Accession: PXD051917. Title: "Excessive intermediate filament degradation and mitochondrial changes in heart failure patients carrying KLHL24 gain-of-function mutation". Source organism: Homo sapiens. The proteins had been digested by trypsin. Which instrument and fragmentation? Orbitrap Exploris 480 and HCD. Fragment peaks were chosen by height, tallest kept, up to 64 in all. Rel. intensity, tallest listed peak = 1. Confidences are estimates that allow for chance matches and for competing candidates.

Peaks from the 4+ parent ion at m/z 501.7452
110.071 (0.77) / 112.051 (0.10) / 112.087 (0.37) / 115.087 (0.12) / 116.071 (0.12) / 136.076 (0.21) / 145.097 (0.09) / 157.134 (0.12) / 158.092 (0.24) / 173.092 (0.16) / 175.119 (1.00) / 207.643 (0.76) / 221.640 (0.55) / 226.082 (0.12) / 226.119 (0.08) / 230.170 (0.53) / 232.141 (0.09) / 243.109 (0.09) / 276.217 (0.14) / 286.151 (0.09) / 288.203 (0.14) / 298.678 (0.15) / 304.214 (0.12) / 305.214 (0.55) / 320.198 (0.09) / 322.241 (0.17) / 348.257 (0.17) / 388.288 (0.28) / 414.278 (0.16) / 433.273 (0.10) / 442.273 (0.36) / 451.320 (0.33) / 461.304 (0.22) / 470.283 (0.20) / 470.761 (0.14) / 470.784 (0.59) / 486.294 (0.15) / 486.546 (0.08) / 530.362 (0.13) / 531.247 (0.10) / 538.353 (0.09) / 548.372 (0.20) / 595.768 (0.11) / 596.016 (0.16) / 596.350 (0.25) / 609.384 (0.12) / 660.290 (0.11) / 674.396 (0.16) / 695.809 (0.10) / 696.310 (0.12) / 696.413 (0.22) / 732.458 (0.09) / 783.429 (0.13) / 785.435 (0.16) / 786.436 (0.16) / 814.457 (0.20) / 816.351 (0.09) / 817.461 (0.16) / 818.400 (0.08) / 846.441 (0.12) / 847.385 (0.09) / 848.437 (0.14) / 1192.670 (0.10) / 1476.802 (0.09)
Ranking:
1. [TMTpro]-HATAEEVEEEERDR: 0.90
Modifications: a TMTpro tag on the N-terminus | Molecular formula: C75[13C]7H131N23[15N]2O33 | Calculated mass: 2002.9517 Da | Intensity explained: 38% | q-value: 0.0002
Peak labels: 175.119 is y1, 531.247 is y8^2+, 595.768 is y9^2+, 660.290 is y10^2+, 695.809 is y11^2+, 442.273 is b1, 221.640 is b1^2+, 158.092 is y1-17, 816.351 is y6-17, 596.350 is b3-18, 298.678 is b3-18^2+, 414.278 is a1, 110.071 is immonium H, 112.087 is immonium R-17, 305.214 is whole tag, 696.310 is y11^2+ isotope